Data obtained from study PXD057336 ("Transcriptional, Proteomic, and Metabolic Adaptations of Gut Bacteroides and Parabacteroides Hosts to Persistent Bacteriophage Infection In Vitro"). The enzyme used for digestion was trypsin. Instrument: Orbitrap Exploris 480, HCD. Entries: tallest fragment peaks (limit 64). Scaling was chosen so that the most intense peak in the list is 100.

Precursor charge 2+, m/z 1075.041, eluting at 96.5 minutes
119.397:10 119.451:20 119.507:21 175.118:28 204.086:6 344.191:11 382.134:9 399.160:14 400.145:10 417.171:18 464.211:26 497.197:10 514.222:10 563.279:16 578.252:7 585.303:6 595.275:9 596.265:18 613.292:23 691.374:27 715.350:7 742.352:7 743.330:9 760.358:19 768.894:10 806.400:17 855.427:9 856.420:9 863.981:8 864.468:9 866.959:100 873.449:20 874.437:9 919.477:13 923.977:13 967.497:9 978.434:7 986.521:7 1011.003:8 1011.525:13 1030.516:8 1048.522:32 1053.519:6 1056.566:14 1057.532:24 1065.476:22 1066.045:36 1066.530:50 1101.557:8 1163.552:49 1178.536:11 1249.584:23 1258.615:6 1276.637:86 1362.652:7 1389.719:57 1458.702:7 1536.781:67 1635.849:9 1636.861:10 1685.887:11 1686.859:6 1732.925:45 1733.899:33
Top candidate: AGSSNPVFILDEIDKVSSDR
Certainty: 99%
Runners-up: -
Modified residues: none
Calculated monoisotopic mass: 2148.0699 Da
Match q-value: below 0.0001
Neutral mass: 2148.067 Da
Labelled peaks:
175.12  y1
399.16  b5-H2O
400.15  b5-NH3
417.17  b5
464.21  y4
497.20  b6-NH3
514.22  b6
563.28  y5
595.28  b7-H2O
596.27  b7-NH3
613.29  b7
691.37  y6
742.35  b8-H2O
743.33  b8-NH3
760.36  b8
768.89  y13++
806.40  y7
855.43  b9-H2O
856.42  b9-NH3
866.96  y15++
873.45  b9
919.48  y8
923.98  y16++
967.50  y17++
986.52  b10
1011.00  y18++
1030.52  y9-H2O
1048.52  y9
1066.05  precursor-H2O++
1066.53  precursor-NH3++
1101.56  b11
1163.55  y10
1258.62  y11-H2O
1276.64  y11
1389.72  y12
1458.70  b14
1536.78  y13
1635.85  y14
1636.86  y14 isotope
1685.89  b16
1732.93  y15